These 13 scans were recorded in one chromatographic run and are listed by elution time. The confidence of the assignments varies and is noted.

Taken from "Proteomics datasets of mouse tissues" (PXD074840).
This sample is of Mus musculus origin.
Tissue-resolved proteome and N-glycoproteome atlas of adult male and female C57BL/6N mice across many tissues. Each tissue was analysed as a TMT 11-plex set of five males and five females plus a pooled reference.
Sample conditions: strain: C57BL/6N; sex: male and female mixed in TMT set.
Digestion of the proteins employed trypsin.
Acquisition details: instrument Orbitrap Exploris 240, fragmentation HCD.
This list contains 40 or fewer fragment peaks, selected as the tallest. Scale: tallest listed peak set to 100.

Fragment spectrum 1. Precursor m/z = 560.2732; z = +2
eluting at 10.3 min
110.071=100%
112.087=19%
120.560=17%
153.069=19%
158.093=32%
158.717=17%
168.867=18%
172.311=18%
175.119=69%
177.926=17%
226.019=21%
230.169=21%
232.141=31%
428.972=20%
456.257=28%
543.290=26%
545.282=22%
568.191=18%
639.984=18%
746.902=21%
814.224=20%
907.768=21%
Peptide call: not identified
Measured neutral mass: 1118.532 Da

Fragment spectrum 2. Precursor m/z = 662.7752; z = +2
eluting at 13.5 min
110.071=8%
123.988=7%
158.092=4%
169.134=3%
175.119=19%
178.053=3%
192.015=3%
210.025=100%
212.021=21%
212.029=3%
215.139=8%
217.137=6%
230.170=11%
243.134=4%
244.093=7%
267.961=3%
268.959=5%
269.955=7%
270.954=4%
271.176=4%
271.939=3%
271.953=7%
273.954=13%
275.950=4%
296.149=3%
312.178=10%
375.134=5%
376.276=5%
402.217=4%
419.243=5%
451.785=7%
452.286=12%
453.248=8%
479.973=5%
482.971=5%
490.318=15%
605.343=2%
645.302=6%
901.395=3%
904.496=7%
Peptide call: unknown
Measured neutral mass: 1323.536 Da

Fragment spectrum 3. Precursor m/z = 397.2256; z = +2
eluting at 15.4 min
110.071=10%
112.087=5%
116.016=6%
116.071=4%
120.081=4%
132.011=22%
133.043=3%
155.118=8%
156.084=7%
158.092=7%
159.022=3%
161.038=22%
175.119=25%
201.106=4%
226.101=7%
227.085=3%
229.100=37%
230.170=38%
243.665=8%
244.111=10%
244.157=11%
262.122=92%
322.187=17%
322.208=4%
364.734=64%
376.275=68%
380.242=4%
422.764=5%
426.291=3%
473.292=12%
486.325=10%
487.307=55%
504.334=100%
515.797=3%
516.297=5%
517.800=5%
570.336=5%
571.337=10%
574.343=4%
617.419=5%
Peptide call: unknown
Measured neutral mass: 792.437 Da

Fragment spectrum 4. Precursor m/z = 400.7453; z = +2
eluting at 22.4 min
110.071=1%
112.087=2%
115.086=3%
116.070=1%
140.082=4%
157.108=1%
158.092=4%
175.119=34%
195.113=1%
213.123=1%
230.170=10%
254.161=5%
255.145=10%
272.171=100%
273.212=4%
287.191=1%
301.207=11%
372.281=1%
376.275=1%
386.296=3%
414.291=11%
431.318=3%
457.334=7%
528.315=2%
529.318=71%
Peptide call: not identified
Measured neutral mass: 799.476 Da

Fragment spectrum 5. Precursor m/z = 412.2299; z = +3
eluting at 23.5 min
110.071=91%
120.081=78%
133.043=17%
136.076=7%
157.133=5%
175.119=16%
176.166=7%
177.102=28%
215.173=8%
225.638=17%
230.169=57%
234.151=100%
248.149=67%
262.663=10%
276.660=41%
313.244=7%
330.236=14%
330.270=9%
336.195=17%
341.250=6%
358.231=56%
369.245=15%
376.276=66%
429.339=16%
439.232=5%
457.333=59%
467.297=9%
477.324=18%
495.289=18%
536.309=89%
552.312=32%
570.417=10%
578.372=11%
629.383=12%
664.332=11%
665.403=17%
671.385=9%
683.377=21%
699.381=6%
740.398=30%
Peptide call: unknown
Measured neutral mass: 1233.668 Da

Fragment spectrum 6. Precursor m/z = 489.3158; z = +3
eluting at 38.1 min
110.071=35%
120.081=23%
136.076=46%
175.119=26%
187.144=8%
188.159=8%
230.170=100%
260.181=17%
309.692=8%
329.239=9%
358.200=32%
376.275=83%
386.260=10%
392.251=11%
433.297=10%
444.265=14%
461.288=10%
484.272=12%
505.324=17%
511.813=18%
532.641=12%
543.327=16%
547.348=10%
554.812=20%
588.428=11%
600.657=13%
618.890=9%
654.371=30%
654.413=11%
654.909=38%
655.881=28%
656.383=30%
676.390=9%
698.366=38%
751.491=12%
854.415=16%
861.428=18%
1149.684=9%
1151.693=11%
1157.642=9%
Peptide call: no peptide assigned
Measured neutral mass: 1464.926 Da

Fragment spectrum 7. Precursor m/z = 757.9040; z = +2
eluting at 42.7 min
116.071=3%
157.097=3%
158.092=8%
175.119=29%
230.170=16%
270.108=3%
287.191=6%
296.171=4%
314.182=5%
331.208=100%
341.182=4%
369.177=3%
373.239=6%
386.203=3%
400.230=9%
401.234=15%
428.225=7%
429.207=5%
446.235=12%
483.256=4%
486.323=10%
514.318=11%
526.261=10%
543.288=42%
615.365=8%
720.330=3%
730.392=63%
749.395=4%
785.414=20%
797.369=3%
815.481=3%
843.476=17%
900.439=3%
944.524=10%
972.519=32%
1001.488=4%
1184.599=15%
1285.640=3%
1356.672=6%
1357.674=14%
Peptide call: no reliable match
Measured neutral mass: 1513.793 Da

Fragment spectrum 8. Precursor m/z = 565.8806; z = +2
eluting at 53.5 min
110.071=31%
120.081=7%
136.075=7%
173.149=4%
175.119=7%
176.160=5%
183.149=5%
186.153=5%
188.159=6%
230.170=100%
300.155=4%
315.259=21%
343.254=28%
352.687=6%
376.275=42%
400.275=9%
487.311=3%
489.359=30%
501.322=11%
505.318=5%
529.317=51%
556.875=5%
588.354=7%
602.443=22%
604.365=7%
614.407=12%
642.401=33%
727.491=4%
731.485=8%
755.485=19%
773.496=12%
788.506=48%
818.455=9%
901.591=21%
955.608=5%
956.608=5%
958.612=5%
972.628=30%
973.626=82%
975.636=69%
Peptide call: no peptide assigned
Measured neutral mass: 1129.747 Da

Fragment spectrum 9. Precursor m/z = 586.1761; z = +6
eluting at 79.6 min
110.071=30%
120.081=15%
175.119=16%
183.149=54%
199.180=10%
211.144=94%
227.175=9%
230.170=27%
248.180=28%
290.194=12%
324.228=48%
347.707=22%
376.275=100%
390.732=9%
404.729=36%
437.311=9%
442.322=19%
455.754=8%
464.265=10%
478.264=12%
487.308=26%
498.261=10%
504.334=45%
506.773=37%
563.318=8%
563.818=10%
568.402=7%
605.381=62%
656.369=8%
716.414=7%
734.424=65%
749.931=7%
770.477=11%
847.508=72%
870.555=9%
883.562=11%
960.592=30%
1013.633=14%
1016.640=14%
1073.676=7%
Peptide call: no reliable match
Measured neutral mass: 3511.013 Da

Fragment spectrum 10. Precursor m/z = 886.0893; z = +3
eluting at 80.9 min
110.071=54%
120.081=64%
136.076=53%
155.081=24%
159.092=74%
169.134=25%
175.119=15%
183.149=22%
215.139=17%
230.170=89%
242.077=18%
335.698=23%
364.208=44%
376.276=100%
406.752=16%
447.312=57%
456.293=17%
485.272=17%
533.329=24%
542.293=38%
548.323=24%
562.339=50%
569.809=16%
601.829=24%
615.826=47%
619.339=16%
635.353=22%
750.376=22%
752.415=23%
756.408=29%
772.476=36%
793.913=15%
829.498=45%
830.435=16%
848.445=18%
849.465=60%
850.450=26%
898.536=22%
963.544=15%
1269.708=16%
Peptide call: none found
Measured neutral mass: 2655.246 Da

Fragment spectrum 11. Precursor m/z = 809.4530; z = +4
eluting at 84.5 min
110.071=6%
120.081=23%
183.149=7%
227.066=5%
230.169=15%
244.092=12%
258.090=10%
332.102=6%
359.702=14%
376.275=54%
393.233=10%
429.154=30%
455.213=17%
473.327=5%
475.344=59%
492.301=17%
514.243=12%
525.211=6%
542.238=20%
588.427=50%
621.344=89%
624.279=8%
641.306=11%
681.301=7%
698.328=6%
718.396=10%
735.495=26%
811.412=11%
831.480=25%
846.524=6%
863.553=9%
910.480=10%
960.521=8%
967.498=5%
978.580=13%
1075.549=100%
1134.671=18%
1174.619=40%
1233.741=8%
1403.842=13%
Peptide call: [+229.1629]-YLDIPK[+229.1629]M[+15.9949]LDAEDIVGTLRPDEK[+229.1629] (weak, 60%)
Measured neutral mass: 3233.783 Da
Assigned peaks: y1 at 376.28; b1 at 393.23; b3 at 621.34; b5 at 831.48; intact tag at 230.17

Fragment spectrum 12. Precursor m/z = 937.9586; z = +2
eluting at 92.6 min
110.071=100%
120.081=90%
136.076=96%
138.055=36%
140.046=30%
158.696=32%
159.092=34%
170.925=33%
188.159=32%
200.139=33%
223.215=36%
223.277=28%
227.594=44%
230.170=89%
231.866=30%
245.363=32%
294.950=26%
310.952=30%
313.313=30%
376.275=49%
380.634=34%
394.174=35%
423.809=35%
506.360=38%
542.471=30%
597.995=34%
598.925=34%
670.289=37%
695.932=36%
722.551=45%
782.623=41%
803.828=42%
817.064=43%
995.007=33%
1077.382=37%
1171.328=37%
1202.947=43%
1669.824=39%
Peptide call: unidentified
Measured neutral mass: 1873.903 Da

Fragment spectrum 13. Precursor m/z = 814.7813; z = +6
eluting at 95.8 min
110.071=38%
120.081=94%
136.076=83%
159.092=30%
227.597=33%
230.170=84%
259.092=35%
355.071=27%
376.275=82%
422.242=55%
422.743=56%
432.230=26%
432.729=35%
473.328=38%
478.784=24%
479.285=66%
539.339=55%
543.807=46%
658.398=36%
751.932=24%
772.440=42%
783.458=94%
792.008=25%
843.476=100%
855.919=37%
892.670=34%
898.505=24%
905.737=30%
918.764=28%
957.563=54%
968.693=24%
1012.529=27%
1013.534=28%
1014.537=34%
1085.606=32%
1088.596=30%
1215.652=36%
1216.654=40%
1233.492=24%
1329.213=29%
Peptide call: unidentified
Measured neutral mass: 4882.644 Da